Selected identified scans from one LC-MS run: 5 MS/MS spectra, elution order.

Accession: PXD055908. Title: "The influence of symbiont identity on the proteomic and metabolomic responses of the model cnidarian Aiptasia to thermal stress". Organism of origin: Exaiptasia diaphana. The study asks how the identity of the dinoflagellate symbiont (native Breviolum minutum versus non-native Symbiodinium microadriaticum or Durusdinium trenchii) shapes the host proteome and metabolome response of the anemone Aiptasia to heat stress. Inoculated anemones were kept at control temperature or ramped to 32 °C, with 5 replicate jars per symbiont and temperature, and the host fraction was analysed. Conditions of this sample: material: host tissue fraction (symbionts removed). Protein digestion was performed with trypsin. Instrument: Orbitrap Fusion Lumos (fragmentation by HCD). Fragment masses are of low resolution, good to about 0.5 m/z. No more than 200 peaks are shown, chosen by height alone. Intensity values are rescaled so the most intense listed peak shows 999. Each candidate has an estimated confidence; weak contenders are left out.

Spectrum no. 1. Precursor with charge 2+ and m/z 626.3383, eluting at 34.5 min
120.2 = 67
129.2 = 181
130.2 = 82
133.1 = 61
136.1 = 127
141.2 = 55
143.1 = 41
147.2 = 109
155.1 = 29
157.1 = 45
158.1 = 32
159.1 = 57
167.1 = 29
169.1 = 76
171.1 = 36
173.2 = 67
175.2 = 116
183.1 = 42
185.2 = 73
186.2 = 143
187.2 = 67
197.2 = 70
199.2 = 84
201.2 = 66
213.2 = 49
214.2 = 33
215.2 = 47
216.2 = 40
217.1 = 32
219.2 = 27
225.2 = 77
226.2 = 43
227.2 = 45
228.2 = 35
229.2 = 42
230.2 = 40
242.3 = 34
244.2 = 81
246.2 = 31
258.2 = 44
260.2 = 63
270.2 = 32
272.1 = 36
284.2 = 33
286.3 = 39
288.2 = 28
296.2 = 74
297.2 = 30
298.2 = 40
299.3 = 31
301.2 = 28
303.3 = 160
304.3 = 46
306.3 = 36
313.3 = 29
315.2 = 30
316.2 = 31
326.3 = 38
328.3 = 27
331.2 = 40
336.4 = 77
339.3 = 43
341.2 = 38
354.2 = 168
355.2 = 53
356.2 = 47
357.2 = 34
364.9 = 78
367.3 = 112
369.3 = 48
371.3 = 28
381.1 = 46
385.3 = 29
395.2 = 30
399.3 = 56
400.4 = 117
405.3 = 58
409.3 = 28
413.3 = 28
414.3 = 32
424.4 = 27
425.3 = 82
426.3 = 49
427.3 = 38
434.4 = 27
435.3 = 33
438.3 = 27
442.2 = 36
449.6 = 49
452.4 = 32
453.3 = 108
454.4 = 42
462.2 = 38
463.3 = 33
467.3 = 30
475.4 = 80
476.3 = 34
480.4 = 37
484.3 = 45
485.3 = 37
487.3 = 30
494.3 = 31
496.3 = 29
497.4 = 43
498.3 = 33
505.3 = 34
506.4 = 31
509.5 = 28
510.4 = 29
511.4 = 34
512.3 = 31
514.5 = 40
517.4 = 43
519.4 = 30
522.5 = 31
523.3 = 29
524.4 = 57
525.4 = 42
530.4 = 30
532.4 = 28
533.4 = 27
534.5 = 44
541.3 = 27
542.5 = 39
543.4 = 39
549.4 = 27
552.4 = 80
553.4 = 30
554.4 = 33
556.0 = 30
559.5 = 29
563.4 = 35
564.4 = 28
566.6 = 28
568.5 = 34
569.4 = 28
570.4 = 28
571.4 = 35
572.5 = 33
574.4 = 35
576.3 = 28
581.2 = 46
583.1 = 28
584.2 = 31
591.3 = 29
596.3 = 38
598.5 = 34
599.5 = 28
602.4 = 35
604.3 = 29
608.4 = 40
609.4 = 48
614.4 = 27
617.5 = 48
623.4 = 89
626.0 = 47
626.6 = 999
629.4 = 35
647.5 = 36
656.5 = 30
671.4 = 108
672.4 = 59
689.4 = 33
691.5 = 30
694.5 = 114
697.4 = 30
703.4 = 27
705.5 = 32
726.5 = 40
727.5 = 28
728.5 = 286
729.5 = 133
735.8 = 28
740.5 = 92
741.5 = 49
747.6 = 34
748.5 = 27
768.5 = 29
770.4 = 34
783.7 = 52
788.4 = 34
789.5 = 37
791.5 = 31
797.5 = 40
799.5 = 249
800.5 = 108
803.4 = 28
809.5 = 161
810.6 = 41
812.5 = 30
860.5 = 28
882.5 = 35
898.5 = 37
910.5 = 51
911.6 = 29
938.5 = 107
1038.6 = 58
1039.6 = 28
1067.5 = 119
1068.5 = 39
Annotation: 175.2 is y1 +R, 303.3 is y2 +K, 475.4 is y4 +GD, 574.4 is y5 +V, 671.4 is y6 +P, 728.5 is y7 +G, 799.5 is y8 +A, 400.4 is y8^2, 898.5 is y9 +V, 225.2 is b2 +[Gln->pyro-Glu]-QL, 354.2 is b3 +E, 453.3 is b4 +V, 524.4 is b5 +A, 157.1 is y1-H2O, 563.4 is b6-H2O, 197.2 is a2, 326.3 is a3, 425.3 is a4, 617.5 is p-H2O^2, 355.2 is b3 M+1, 454.4 is b4 M+1, 476.3 is y4 M+1, 672.4 is y6 M+1, 729.5 is y7 M+1, 800.5 is y8 M+1
Best candidate: [Gln->pyro-Glu]-QLEVAGPVGDKR
Confidence in the match: high, 99%
Lower-ranked matches: -
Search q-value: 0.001 | Protein's organism: Exaiptasia diaphana | Order not fixed by the main ion series: Q1-L2, G9-D10

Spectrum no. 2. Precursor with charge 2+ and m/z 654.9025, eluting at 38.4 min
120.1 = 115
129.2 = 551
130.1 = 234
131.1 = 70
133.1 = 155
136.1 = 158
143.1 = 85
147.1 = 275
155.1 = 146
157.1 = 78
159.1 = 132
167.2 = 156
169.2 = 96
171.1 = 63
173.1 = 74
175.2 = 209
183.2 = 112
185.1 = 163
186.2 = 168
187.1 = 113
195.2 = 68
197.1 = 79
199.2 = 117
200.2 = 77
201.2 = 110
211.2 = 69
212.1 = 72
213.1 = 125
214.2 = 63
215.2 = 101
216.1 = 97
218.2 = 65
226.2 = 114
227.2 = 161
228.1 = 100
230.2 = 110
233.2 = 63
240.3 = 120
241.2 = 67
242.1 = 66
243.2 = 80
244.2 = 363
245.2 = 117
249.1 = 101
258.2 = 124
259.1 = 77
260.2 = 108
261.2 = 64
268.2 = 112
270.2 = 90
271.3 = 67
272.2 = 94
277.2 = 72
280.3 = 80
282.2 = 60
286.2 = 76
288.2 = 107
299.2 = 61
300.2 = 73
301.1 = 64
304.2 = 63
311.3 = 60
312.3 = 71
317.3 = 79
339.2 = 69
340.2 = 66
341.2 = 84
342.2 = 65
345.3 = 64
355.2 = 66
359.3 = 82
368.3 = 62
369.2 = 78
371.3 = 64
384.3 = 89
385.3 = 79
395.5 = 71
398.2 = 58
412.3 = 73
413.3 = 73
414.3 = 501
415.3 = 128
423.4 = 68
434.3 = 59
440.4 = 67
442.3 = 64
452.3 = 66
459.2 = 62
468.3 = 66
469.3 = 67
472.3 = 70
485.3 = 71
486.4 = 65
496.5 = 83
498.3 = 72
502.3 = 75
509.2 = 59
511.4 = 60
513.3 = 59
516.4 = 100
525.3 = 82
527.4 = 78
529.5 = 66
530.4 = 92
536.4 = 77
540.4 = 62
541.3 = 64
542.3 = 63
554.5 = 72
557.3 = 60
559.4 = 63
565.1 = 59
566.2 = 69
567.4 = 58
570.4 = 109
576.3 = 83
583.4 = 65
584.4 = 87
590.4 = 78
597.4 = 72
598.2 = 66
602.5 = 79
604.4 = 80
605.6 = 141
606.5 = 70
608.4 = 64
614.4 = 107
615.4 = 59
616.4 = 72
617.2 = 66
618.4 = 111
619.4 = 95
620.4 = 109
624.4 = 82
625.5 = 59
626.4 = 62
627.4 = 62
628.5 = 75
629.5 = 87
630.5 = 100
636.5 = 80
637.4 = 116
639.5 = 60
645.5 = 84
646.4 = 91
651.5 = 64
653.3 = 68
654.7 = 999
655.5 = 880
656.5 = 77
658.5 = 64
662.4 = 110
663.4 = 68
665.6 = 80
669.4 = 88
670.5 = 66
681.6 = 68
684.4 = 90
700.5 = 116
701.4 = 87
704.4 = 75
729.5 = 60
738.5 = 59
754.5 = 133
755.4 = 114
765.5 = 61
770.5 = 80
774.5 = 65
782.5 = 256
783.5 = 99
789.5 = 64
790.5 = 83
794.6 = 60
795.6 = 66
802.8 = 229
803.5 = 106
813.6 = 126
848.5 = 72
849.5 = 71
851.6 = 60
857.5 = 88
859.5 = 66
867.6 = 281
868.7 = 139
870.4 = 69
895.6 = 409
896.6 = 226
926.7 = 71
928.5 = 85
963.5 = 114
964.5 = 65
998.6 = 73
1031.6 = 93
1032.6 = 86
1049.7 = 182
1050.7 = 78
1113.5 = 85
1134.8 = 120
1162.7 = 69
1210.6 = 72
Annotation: 147.1 is y1 +K, 260.2 is y2 +I, 317.3 is y3 +G, 414.3 is y4 +P, 527.4 is y5 +I, 926.7 is y9, 227.2 is b2 +IL, 498.3 is b4 +RD, 669.4 is b6 +NG, 782.5 is b7 +I, 895.6 is b8 +I, 1049.7 is b10 +PG, 1162.7 is b11 +I, 129.2 is y1-H2O, 299.2 is y3-H2O, 765.5 is b7-NH3, 1031.6 is b10-H2O, 584.4 is a5, 415.3 is y4 M+1, 783.5 is b7 M+1, 896.6 is b8 M+1, 1050.7 is b10 M+1
Best candidate: ILRDNGIIPGIK
Confidence in the match: high, 99%
Lower-ranked matches: -
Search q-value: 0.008 | Protein's organism: Exaiptasia diaphana | Order not fixed by the main ion series: N5-G6

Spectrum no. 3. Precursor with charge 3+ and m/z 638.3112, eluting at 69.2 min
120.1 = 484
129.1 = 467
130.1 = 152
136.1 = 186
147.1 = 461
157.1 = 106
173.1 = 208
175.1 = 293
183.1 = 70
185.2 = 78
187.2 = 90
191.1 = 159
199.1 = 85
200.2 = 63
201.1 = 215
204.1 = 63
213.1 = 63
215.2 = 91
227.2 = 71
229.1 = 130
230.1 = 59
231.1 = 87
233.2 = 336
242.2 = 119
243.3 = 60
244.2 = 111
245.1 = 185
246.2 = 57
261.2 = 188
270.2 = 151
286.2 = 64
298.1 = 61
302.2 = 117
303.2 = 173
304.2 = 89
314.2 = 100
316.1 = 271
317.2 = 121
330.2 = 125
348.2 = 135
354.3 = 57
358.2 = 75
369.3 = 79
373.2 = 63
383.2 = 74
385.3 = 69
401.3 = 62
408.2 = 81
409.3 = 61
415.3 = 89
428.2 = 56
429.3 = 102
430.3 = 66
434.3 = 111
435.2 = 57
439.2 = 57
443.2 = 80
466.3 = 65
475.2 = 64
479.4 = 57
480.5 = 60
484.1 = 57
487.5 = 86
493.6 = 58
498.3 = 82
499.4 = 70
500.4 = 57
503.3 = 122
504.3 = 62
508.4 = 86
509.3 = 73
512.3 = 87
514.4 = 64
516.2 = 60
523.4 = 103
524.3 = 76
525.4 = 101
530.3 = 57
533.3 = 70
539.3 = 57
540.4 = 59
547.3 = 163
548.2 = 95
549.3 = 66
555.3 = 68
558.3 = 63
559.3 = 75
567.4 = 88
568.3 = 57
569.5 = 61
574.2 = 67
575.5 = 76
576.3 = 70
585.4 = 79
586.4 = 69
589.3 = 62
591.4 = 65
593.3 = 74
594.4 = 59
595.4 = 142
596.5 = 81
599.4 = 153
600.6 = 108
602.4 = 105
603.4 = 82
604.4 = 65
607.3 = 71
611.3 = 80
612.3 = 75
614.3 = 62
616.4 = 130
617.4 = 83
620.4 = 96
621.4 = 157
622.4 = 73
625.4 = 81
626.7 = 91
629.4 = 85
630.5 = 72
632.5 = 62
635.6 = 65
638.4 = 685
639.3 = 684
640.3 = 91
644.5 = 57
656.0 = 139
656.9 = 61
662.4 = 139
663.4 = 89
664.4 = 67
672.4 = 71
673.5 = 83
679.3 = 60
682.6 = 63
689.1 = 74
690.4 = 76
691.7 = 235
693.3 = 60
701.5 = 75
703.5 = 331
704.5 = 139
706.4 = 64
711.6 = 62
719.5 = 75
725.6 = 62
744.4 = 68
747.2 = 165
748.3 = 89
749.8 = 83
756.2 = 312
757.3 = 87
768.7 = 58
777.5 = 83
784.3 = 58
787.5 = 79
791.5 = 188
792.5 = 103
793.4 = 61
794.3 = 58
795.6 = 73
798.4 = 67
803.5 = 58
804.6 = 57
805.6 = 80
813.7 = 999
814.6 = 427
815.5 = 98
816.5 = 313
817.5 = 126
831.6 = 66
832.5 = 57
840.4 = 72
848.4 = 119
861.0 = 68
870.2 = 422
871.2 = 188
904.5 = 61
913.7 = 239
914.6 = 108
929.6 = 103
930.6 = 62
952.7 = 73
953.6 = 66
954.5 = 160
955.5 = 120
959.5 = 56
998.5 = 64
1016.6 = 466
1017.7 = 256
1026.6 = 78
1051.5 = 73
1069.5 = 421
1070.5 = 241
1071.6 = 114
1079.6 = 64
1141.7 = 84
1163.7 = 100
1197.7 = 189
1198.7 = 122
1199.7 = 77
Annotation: 147.1 is y1 +K, 303.2 is y3 +GV, 434.3 is y4 +M, 547.3 is y5 +L, 662.4 is y6 +D, 791.5 is y7 +E, 954.5 is y8 +Y, 1069.5 is y9 +D, 1197.7 is y10 +K, 599.4 is y10^2, 656.0 is y11^2 +L, 691.7 is y12^2 +A, 756.2 is y13^2 +E, 813.7 is y14^2 +D, 870.2 is y15^2 +I, 913.7 is y16^2 +S, 175.1 is b2 +SS, 959.5 is b9, 129.1 is y1-H2O, 157.1 is b2-H2O, 136.1 is imm Y, 792.5 is y7 M+1, 955.5 is y8 M+1, 1070.5 is y9 M+1, 1198.7 is y10 M+1
Best candidate: SSIDEALKDYEDLMGVK
Confidence in the match: high, 99%
Lower-ranked matches: -
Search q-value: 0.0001 | Protein's organism: Exaiptasia diaphana | Order not fixed by the main ion series: G15-V16

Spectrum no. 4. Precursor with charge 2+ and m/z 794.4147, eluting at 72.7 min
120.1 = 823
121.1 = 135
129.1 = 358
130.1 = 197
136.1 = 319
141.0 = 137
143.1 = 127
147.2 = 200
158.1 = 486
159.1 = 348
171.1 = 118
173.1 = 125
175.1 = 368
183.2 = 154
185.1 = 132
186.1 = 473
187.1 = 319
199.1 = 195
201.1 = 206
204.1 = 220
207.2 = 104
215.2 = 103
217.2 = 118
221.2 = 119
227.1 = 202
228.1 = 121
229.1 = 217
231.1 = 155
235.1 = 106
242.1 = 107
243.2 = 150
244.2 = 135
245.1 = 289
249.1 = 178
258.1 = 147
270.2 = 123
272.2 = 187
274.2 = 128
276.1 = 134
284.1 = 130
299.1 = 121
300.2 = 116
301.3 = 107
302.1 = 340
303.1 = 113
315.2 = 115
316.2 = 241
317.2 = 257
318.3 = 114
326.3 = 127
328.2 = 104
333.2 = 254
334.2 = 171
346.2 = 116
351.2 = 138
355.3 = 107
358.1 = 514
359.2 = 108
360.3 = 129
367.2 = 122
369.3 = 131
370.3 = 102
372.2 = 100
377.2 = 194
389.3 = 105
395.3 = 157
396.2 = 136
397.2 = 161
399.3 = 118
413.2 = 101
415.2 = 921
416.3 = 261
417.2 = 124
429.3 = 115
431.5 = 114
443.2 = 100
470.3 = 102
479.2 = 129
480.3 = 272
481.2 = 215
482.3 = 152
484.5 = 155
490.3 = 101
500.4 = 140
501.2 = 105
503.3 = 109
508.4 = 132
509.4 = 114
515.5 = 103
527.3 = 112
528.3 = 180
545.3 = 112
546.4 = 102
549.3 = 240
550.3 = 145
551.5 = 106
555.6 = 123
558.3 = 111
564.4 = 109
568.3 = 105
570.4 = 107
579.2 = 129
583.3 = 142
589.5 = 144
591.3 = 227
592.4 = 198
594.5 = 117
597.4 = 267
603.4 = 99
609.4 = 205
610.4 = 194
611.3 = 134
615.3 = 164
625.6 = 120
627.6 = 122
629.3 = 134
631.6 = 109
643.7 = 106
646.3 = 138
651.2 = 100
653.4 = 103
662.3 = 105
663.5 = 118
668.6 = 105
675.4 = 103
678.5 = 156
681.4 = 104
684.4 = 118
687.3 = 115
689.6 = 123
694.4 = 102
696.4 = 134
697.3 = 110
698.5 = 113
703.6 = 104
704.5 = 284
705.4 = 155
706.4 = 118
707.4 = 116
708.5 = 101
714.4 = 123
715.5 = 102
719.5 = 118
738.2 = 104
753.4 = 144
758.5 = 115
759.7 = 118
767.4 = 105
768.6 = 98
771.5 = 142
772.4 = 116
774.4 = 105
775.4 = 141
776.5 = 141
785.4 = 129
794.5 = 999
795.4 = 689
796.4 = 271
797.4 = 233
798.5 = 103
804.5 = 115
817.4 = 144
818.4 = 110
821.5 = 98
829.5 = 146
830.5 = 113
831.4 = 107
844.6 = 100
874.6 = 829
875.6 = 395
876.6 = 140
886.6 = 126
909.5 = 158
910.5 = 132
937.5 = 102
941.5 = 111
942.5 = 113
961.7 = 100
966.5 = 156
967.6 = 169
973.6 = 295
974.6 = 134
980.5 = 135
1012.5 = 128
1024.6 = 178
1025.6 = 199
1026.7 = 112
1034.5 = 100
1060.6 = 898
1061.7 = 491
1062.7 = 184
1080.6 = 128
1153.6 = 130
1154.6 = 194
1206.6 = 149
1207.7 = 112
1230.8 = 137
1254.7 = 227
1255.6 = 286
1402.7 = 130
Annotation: 175.1 is y1 +R, 377.2 is y3 +SD, 490.3 is y4 +I, 591.3 is y5 +T, 704.5 is y6 +L, 817.4 is y7 +I, 874.6 is y8 +G, 973.6 is y9 +V, 1060.6 is y10 +S, 1230.8 is y12 +GI, 229.1 is b2 +[Acetyl]-AD, 358.1 is b3 +E, 415.2 is b4 +G, 528.3 is b5 +I, 615.3 is b6 +S, 714.4 is b7 +V, 771.5 is b8 +G, 397.2 is b4-H2O, 696.4 is b7-H2O, 1080.6 is b11-H2O, 201.1 is a2, 785.4 is p-H2O^2, 416.3 is b4 M+1, 705.4 is y6 M+1, 875.6 is y8 M+1, 974.6 is y9 M+1, 1061.7 is y10 M+1
Best candidate: [Acetyl]-ADEGISVGILTISDR
Confidence in the match: high, 99%
Lower-ranked matches: -
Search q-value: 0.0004 | Protein's organism: Exaiptasia diaphana | Order not fixed by the main ion series: A1-D2, S13-D14

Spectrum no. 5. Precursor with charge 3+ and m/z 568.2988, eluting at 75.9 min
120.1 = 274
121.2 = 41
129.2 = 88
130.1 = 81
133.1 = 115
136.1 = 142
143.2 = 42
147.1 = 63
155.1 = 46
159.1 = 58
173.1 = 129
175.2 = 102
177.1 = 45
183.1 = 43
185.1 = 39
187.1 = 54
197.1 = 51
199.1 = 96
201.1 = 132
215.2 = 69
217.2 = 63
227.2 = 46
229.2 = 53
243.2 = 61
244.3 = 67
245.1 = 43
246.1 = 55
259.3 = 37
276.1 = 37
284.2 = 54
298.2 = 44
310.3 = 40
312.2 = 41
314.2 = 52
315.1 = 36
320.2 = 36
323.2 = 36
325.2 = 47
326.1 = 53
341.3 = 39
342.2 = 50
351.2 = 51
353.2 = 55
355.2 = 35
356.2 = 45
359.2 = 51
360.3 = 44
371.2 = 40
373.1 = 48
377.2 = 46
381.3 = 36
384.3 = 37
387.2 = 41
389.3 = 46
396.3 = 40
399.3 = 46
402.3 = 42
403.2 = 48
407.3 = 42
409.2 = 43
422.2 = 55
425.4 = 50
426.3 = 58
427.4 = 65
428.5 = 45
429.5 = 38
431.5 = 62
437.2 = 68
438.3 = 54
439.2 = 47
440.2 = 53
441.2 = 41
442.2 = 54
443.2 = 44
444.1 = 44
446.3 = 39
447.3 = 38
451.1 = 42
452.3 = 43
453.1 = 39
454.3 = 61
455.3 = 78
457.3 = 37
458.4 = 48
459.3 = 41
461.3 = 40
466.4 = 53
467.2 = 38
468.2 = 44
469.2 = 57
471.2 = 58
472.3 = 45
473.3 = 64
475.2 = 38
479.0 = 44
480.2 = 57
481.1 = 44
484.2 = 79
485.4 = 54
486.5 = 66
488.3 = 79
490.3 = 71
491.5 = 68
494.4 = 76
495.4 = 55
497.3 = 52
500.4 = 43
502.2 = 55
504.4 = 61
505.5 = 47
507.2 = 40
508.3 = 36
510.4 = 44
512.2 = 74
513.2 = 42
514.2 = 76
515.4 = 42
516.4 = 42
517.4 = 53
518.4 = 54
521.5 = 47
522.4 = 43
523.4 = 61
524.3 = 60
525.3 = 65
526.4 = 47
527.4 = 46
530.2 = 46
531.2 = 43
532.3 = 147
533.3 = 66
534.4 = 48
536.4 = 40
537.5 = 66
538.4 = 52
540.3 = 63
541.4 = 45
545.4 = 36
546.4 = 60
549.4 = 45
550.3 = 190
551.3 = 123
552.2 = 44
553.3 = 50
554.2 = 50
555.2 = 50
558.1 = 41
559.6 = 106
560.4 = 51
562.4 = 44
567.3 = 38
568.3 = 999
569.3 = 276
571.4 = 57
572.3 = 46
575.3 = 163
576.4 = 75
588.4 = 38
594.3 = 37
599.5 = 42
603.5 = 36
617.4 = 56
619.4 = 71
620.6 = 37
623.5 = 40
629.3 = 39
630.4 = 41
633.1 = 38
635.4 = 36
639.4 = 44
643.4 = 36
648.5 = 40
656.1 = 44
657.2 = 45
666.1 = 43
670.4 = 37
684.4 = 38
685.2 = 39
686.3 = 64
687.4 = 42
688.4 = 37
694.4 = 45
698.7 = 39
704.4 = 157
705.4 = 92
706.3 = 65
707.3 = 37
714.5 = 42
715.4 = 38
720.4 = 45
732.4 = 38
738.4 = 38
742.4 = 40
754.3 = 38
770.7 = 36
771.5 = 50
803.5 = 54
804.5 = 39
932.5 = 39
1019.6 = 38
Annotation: 175.2 is y1 +R, 246.1 is y2 +A, 359.2 is y3 +I, 488.3 is y4 +E, 575.3 is y5 +S, 704.4 is y6 +E, 803.5 is y7 +V, 402.3 is y7^2, 932.5 is y8 +E, 1019.6 is y9 +S, 510.4 is y9^2, 201.1 is b2 +SL, 314.2 is b3 +L, 571.4 is b5 +EQ, 684.4 is b6 +L, 771.5 is b7 +S, 173.1 is a2, 576.4 is y5 M+1, 705.4 is y6 M+1
Best candidate: SLLEQLSEVESEIAR
Confidence in the match: high, 99%
Lower-ranked matches: -
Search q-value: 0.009 | Protein's organism: Exaiptasia diaphana | Order not fixed by the main ion series: S1-L2, E4-Q5